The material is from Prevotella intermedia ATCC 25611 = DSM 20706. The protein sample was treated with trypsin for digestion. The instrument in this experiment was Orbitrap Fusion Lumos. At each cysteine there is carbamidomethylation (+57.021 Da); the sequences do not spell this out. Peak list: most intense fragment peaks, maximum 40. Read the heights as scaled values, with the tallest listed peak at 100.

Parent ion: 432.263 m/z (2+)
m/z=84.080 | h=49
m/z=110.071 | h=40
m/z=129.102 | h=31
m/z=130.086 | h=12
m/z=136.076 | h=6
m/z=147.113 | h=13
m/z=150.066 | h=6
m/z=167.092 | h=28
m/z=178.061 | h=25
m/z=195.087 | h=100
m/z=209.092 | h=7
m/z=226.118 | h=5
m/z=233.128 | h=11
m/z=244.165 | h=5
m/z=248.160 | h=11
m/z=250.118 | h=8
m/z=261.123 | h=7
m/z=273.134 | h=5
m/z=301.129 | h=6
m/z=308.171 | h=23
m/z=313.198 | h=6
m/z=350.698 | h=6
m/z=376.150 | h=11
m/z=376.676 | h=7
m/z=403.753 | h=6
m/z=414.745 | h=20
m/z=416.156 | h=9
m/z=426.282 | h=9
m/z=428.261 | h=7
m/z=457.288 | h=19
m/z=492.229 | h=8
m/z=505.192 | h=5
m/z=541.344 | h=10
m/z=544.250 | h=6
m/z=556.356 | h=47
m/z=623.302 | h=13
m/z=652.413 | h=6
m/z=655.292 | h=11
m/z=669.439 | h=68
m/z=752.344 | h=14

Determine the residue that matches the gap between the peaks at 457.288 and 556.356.
The difference is 99.068, which corresponds to valine (V), residue mass 99.068.

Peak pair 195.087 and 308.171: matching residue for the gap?
The match is leucine or isoleucine (L/I): gap 113.084, residue mass 113.084.

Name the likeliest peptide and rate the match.
GHLVGRPK [secure]

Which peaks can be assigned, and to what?
Imm-K-NH3 = 84.080, Imm-H = 110.071, y1-H2O = 129.102, y1-NH3 = 130.086, y1 = 147.113, a2 = 167.092, b2 = 195.087, y2 = 244.165, b3 = 308.171, internal VGR = 313.198, b7-NH3 2+ = 350.698, y7 2+ = 403.753, internal LVGR = 426.282, y4 = 457.288, y5 = 556.356, y6-NH3 = 652.413, y6 = 669.439
Another precursor seems to contribute: KDYHPYDETK (3+), giving y2 = 248.160, y4 = 492.229, b4 = 544.250, y5 = 655.292, y6 = 752.344